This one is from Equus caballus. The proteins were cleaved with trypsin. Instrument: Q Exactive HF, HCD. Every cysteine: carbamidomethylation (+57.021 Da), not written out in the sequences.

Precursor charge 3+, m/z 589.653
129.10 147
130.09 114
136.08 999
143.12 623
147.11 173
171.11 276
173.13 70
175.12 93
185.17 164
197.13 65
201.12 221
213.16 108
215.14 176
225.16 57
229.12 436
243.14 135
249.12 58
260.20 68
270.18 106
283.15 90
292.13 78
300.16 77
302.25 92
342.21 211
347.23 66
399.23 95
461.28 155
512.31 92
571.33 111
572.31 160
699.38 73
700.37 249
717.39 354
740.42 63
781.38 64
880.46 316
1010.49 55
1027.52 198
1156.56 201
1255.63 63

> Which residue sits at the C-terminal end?
K, that is, lysine.

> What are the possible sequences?
GLVELVEFYQQNSLK
Match confidence: 99%
Next best: n/a

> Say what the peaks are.
* 129.10 = y1-H2O
* 130.09 = y1-NH3
* 136.08 = imm(Y)
* 143.12 = a2
* 147.11 = y1
* 171.11 = b2
* 173.13 = int. SL-CO
* 185.17 = int. LV-CO
* 201.12 = int. SL
* 213.16 = int. LV
* 215.14 = int. EL-CO
* 229.12 = int. VE
* 243.14 = int. EL
* 260.20 = y2
* 270.18 = b3
* 292.13 = int. YQ
* 342.21 = int. LVE
* 347.23 = y3
* 399.23 = b4
* 461.28 = y4
* 512.31 = b5
* 571.33 = y5-H2O
* 572.31 = y5-NH3
* 699.38 = y6-H2O
* 700.37 = y6-NH3
* 717.39 = y6
* 740.42 = b7
* 880.46 = y7
* 1010.49 = y8-NH3
* 1027.52 = y8
* 1156.56 = y9
* 1255.63 = y10

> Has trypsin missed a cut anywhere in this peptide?
No, none.

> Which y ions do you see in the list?
y1, y2, y3, y4, y6, y7, y8, y9 and y10.